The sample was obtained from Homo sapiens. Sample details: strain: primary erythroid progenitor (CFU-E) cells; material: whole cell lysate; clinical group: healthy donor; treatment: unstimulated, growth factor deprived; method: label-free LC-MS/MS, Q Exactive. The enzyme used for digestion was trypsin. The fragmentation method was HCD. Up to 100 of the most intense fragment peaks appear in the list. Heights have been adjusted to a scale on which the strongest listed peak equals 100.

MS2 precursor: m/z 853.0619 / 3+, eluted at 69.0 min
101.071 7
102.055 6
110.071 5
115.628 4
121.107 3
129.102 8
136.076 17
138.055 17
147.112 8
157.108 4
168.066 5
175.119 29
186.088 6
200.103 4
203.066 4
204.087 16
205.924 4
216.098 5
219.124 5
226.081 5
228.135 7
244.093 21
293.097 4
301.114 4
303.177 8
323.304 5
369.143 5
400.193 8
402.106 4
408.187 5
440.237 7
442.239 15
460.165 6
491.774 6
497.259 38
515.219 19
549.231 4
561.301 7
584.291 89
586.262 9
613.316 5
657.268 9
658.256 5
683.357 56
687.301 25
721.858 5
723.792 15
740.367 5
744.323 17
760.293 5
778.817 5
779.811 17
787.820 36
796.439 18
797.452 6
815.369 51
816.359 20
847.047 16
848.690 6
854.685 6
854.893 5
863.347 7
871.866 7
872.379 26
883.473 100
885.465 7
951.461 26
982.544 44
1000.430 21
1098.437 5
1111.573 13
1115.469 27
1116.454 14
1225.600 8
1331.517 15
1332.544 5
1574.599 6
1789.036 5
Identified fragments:
101.071  immonium Q
102.055  immonium E
110.071  immonium H
157.108  y1-H2O
175.119  y1
186.088  internal GQ
203.066  internal DS
216.098  internal QD-CO
244.093  internal QD
301.114  internal GQD
303.177  y2
400.193  b3
408.187  b8²⁺
440.237  y3
442.239  y8²⁺
460.165  internal QDSE
491.774  y9²⁺
497.259  y4
515.219  b4
549.231  b11-H2O²⁺
584.291  y5
586.262  b5
613.316  y11²⁺
657.268  b13-H2O²⁺
683.357  y6
687.301  b6
744.323  b7
778.817  b15-H2O²⁺
787.820  b15²⁺
796.439  y7
815.369  b8
847.047  precursor-NH3³⁺
871.866  b17-H2O²⁺
872.379  b9
883.473  y8
982.544  y9
1000.430  b10
1098.437  b11-NH3
1111.573  y10
1115.469  b11
Sequence: RQDDATGAGQDSENEVSLVSGHQR selected as M+1 - 90%
Intensity explained: 71%
Protein match: Ankyrin-1 (ANK1, P16157)
Location: 1655-1678
Stretches of unproven order: R1-D3, S12-E13